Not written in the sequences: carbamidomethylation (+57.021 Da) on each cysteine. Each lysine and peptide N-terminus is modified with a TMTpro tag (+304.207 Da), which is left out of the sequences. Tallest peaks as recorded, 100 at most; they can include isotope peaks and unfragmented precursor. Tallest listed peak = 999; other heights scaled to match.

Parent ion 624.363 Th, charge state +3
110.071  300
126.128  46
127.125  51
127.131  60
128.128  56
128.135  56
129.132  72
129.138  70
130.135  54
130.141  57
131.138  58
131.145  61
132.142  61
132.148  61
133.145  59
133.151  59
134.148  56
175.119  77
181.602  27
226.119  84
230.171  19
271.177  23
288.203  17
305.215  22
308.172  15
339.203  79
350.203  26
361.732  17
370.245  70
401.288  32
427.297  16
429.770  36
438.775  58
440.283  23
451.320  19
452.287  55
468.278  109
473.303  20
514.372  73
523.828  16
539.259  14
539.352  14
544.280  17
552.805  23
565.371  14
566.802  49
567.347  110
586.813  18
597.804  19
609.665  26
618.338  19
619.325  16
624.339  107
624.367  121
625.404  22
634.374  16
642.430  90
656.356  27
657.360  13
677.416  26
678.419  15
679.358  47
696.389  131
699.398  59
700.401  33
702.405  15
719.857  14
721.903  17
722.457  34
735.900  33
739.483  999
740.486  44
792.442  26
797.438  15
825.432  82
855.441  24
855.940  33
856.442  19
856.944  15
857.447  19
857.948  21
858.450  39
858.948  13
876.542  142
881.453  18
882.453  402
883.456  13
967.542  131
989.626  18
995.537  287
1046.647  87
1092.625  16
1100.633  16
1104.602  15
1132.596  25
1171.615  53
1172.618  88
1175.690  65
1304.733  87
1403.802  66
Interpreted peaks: y1 +R at 175.119; y2 +I at 288.203; y3 +I at 401.288; y4 +I at 514.372; y5 +Q at 642.430; y6 +P at 739.483; y6 2+ at 370.245; y7 +H at 876.542; y7 2+ at 438.775; y8 +L at 989.626; y9 +G at 1046.647; y9 2+ at 523.828; y10 +E at 1175.690; y11 +E at 1304.733; y12 +V at 1403.802; y12 2+ at 702.405; b1 +Y at 468.278; b2 +V at 567.347; b3 +E at 696.389; b4 +E at 825.432; b5 +G at 882.453; b6 +L at 995.537; b7 +H at 1132.596; b7 2+ at 566.802; b9 2+ +PQ at 679.358; b10 2+ +I at 735.900; b11 2+ +I at 792.442; y2-NH3 at 271.177; y6-NH3 at 722.457; y6-NH3 2+ at 361.732; a1 at 440.283; a2 at 539.352; a4 at 797.438; a6 at 967.542; a7 at 1104.602; int(PQ) at 226.119; int(GLH) at 308.172; int(PQI) at 339.203; int(PQII) at 452.287; int(PQIII) at 565.371; immonium H at 110.071; whole tag at 305.215; tag reporter at 126.128; tag reporter at 127.125; tag reporter at 127.131; tag reporter at 128.128; tag reporter at 128.135; tag reporter at 129.132; tag reporter at 129.138; tag reporter at 130.135; tag reporter at 130.141; tag reporter at 131.138; tag reporter at 131.145; tag reporter at 132.142; tag reporter at 132.148; tag reporter at 133.145; tag reporter at 133.151; tag reporter at 134.148; y6 iso1 at 740.486; b5 iso1 at 883.456
Peptide: YVEEGLHPQIIIR
Est. probability: 0.99
Modified residues: only the fixed ones; Molecular formula: C80[13C]7H140N20[15N]2O23; Monoisotopic mass: 1870.0637 Da; Matched intensity: 81%; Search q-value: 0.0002; Species: Mus musculus; Observed mass: 1870.067 Da; Peptide ends: one end was not made by the enzyme; Order not fixed by the main ion series: none

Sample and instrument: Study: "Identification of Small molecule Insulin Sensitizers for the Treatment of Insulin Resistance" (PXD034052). Taxonomy: Mus musculus. Recorded for this sample: multiplex: pooled TMTpro-16plex channels of mixed experimental conditions. Digestion was done with trypsin. MS instrument: Orbitrap Eclipse | fragmentation: HCD.